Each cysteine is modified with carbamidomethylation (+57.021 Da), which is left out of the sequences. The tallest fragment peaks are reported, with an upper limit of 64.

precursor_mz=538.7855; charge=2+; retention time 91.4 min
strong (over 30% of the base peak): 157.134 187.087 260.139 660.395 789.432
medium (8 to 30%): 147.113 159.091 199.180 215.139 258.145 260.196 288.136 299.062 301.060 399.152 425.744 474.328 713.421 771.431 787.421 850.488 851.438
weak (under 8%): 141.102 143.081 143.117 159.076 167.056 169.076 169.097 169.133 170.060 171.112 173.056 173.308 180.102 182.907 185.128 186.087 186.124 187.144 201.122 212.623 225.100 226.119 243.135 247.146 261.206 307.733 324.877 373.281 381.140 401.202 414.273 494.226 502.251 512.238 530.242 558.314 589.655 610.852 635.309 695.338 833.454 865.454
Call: TWEGETLLK 99%
Formula: C49H77N11O16; Calculated mass: 1075.5550 Da; Bond coverage: 6 of 8; Precursor neutral mass: 1075.556 Da
Labelled peaks:
mz,ion
147.113,y1
159.091,immonium W
187.144,internal TL-28
215.139,internal TL
260.139,a2
260.196,y2
288.136,b2
373.281,y3
401.202,internal GETL
474.328,y4
660.395,y6
771.431,y7-18
789.432,y7

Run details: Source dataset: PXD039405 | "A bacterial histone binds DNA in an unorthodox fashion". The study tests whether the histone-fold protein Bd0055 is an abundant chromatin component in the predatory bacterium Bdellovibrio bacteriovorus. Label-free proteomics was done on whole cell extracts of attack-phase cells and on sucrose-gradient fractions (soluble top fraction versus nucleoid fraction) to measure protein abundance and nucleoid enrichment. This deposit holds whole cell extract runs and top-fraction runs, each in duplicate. Recorded for this sample: organism: Bdellovibrio bacteriovorus; material: cells; extract: whole cell extract; method: Q Exactive, HCD, 120 min gradient. The proteins underwent trypsin digestion. Fragmentation by HCD.